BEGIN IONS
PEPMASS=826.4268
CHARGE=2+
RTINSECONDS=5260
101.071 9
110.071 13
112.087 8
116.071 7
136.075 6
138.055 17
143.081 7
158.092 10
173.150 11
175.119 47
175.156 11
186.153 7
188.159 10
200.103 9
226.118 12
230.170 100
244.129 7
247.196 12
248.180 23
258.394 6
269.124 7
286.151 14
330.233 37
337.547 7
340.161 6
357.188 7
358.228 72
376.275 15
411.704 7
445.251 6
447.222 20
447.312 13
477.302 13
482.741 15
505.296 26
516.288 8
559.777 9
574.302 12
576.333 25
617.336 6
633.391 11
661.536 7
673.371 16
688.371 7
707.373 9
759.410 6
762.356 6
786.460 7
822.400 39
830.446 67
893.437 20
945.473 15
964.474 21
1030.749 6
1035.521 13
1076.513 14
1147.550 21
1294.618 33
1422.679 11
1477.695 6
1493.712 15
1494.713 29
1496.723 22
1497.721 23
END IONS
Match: [+229.1629]-QFAMDAAATAAAQR (confidence 99%)
Modified residues: a TMT 6/10/11-plex tag on the N-terminus; Precursor mass error: +2.4 ppm; Share of listed intensity explained: 62%; Bonds covered: 11 of 13; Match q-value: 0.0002; Source protein: Angiomotin-like protein 2 (Amotl2, Q8K371); Residues: 578-591; Taxon: Mus musculus; Measured neutral mass: 1650.839 Da; Residues the ladder does not order: A11-Q13
Ion assignments: 101.071 Q immonium; 112.087 R-NH3 immonium; 143.081 AA internal; 158.092 y(1)-NH3; 175.119 y(1); 200.103 AQ internal; 226.118 AAT-H2O internal; 230.170 cleaved tag; 244.129 AAT internal; 286.151 y(2)-NH3; 330.233 a(1); 357.188 y(3)-NH3; 358.228 b(1); 445.251 y(4); 477.302 a(2); 505.296 b(2); 516.288 y(5); 576.333 b(3); 617.336 y(6); 688.371 y(7); 707.373 b(4); 759.410 y(8); 822.400 b(5); 830.446 y(9); 893.437 b(6); 945.473 y(10); 964.474 b(7); 1076.513 y(11); 1147.550 y(12); 1294.618 y(13)

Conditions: Biological source: Mus musculus. Sample details: material: primary lung fibroblasts; tmt channels: control, hypoosmotic, hyperosmotic, low temperature, high temperature (duplicates) mixed in one run. The digesting enzyme was trypsin. Note that the data were acquired on Q Exactive with HCD fragmentation.